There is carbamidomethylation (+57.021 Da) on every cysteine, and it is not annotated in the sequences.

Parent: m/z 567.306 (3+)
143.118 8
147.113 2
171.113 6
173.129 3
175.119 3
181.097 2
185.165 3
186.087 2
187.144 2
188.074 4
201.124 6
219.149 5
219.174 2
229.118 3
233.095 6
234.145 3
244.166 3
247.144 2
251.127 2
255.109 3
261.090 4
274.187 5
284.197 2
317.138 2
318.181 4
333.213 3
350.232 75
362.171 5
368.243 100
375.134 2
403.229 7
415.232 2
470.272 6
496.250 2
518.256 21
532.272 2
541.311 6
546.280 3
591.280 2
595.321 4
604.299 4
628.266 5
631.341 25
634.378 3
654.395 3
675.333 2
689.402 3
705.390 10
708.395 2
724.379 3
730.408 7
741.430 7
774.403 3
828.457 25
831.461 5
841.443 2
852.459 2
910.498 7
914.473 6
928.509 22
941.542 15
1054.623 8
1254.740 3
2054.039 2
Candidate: MENASLLLSSLAHVSK
P(correct): 99%
Modified residues: none
Theoretical neutral mass: 1698.8975 Da
Matched intensity: 18%
Cleavages seen: 13 of 15
Source protein: Podocin (NPHS2, Q9NP85)
Residues: 197-212
Protein's organism: Homo sapiens
Precursor neutral mass: 1698.896 Da
Order taken from the database: M1-E2, S5-L6
Fragment ions: y(1) 147.113, a(2) 233.095, y(2) 234.145, b(2) 261.090, y(3) 333.213, b(3) 375.134, y(4) 470.272, y(5) 541.311, y(6) 654.395, y(7) 741.430, y(8) 828.457, y(9) 941.542, y(10) 1054.623, y(12) 1254.740

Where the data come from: Material from Homo sapiens was analysed. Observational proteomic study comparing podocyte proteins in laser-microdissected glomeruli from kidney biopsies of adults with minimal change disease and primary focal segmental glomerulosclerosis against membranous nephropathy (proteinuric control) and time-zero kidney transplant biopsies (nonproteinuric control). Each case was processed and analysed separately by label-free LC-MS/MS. Protease: trypsin. The spectra were recorded on Q Exactive.